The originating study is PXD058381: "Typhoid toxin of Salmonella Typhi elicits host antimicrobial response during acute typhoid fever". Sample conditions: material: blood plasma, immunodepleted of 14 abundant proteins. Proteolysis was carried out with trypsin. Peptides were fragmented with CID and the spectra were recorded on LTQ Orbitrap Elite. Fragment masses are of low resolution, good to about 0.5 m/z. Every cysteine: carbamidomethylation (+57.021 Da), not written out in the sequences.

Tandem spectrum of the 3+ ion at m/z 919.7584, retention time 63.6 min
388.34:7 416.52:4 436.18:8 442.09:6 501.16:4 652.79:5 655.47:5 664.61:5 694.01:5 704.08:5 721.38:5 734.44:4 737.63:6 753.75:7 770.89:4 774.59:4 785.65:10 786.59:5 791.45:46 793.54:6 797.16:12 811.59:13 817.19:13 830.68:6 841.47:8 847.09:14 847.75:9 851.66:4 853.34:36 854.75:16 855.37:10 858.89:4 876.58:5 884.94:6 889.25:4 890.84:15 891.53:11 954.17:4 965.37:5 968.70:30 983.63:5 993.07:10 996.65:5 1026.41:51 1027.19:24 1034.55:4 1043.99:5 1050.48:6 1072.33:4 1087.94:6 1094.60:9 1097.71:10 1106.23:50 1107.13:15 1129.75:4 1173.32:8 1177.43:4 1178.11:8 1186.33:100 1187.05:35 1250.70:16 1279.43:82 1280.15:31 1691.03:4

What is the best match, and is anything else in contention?
#1 SLGECCDVEDSTTCFNAK[Formyl]GPLLKK	85%

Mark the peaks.
y3 at 388.34 | y6 at 655.47 | y12-H2O^2+ at 694.01 | y13^2+ at 753.75 | y20^3+ at 791.45 | y7-H2O at 793.54 | y14^2+ at 797.16 | y7 at 811.59 | y22^3+ at 853.34 | y15^2+ at 854.75 | y23^3+ at 890.84 | y17^2+ at 968.70 | y9 at 996.65 | y18^2+ at 1026.41 | b9 at 1050.48 | y19^2+ at 1106.23 | y20^2+ at 1186.33 | y21^2+ at 1250.70 | y22^2+ at 1279.43

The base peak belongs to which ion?
mz=1186.33; ion=y20^2+; description=the last 20 residues (CCDVEDSTTCFNAKGPLLKK), charge 2+

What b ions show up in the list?
b9.

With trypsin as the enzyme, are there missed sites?
1, namely after K23.

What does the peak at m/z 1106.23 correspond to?
The peak at m/z 1106.23 is assigned to y19^2+, which represents the last 19 residues (CDVEDSTTCFNAKGPLLKK), charge 2+.